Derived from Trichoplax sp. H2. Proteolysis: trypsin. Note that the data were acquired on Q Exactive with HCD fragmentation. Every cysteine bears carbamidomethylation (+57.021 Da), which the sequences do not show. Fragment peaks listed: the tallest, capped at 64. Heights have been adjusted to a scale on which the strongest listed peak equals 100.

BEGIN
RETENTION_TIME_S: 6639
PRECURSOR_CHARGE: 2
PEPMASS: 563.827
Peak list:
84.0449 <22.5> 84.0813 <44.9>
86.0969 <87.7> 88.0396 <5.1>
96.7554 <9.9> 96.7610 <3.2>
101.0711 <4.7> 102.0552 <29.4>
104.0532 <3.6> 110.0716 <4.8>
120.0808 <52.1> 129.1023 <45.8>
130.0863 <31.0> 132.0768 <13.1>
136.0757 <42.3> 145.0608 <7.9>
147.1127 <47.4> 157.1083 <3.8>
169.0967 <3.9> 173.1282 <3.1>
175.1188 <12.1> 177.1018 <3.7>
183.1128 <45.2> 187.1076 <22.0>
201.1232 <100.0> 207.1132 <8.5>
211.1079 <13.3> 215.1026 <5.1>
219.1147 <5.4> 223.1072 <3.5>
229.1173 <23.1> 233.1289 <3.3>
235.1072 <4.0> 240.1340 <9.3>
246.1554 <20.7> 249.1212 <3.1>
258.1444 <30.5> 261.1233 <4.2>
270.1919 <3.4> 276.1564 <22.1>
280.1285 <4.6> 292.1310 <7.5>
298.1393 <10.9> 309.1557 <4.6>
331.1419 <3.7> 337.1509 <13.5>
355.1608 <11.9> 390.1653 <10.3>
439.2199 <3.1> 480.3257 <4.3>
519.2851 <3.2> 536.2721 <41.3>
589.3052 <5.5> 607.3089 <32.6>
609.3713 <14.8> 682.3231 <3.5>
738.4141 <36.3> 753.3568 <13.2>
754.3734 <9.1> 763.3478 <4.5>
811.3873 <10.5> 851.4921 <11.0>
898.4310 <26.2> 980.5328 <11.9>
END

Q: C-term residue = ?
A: It is lysine (K).

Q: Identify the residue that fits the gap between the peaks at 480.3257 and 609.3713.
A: The step is 129.0456; glutamate (E) has residue mass 129.0426 and matches it.

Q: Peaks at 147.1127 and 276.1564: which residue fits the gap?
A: A residue mass of 129.0426, that of glutamate (E), matches the observed gap of 129.0437.

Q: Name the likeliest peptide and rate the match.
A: RLPLEEIEK 99%

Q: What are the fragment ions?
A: 86.0969: L/I immonium, 147.1127: y1, 129.1023: y1-H2O, 84.0813: K-NH3 immonium, 738.4141: b6, 130.0863: y1-NH3, 258.1444: y2-H2O, 102.0552: E immonium, 84.0449: E-H2O immonium, 276.1564: y2, 609.3713: b5, 980.5328: b8, 851.4921: b7, 480.3257: b4, 270.1919: b2

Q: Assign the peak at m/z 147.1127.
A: Identity of m/z 147.1127: y1 - the last residue (K), charge 1+.

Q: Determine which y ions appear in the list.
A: y1 and y2.